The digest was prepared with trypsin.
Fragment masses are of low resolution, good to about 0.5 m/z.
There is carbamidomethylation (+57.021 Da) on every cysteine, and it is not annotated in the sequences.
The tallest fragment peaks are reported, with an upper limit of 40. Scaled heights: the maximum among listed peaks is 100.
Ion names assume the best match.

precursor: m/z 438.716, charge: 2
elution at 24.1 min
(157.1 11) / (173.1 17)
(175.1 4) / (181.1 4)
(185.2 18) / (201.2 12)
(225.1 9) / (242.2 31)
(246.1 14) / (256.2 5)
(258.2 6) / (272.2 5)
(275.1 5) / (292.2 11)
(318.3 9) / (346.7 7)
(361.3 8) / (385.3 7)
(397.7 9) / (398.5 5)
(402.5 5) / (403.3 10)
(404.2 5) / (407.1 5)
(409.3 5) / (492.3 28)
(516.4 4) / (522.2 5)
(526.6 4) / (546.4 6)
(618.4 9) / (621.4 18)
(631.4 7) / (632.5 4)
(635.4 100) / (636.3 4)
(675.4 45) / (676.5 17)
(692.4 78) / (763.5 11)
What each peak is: 175.1 [y1 +R] | 246.1 [y2 +A] | 361.3 [y3 +D] | 492.3 [y4 +M] | 621.4 [y5 +E] | 692.4 [y6 +A] | 346.7 [y6²⁺] | 763.5 [y7 +A] | 185.2 [b2 +LA] | 256.2 [b3 +A] | 385.3 [b4 +E] | 516.4 [b5 +M] | 631.4 [b6 +D] | 157.1 [a2 or y1-H2O]
Candidates, best first: {"LAAEMDAR": 0.99}
Monoisotopic mass: 875.4171 Da | Explained intensity: 39% | Cleavages seen: 7 of 7 | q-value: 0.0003 | Precursor neutral mass: 875.417 Da